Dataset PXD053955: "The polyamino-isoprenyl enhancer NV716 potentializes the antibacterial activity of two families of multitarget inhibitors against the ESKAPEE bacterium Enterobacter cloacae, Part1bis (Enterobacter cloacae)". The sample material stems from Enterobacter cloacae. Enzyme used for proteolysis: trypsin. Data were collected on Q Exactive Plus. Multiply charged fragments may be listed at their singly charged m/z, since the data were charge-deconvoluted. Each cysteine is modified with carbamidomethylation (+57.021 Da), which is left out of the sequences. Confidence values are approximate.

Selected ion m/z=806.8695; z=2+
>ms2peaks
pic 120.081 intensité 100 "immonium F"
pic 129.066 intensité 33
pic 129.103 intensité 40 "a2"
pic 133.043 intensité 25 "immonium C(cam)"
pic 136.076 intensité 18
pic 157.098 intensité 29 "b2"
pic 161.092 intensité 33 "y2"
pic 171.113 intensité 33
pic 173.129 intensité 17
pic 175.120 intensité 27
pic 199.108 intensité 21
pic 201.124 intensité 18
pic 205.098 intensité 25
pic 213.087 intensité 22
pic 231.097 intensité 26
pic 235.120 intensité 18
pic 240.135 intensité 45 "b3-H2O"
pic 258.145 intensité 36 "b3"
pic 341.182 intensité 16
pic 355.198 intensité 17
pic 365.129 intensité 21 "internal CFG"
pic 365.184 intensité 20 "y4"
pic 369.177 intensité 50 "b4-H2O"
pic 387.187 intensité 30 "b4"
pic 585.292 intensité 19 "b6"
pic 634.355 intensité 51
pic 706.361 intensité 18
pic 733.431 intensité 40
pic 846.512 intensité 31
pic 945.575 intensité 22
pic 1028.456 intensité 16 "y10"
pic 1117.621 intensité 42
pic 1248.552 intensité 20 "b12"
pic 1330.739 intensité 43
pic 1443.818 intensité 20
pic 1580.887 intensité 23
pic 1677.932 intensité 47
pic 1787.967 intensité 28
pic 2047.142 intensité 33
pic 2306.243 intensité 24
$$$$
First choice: GVTEPTPTFSACFGAA (0.90)
Calculated mass: 1611.7239 Da
Error: +0.3 ppm
Share of listed intensity explained: 40%
Cleavages seen: 6 of 15
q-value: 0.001
Protein: Phosphoenolpyruvate carboxykinase (ATP) (pckA, A0A411IME6)
Species: Enterobacter cloacae
Precursor neutral mass: 1611.724 Da
Cleavage: one end was not made by the enzyme
Order not fixed by the main ion series: G1-V2, P5-T6, P7-C12, F13-G14